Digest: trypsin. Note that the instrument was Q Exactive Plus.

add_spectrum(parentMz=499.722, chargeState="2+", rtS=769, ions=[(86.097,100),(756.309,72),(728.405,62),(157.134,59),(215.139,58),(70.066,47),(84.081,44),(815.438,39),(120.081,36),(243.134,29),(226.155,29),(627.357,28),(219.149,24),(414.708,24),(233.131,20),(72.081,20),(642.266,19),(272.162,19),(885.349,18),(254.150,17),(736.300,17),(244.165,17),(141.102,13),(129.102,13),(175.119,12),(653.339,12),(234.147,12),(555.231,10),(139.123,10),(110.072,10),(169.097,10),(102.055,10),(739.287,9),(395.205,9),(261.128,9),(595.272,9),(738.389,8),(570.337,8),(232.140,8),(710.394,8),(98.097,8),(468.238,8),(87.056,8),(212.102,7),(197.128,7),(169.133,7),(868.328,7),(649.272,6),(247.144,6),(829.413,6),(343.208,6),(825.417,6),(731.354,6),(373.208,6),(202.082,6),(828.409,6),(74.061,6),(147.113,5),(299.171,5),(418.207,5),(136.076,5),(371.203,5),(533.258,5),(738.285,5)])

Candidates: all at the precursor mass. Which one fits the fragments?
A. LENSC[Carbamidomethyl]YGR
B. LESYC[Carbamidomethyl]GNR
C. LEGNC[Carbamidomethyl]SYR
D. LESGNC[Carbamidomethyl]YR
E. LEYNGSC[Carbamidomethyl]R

The answer is A. b and y ions that find a matching peak: 8 for A, 4 for B, 4 for C, 4 for D and 4 for E.

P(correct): 99%
Peak identities: 86.097 -> imm(L/I), 87.056 -> imm(N), 102.055 -> imm(E), 136.076 -> imm(Y), 175.119 -> y1+, 215.139 -> a2+, 232.140 -> y2+, 243.134 -> b2+, 395.205 -> y3+, 555.231 -> y4+, 642.266 -> y5+, 739.287 -> y6-NH3+, 756.309 -> y6+, 868.328 -> y7-NH3+, 885.349 -> y7+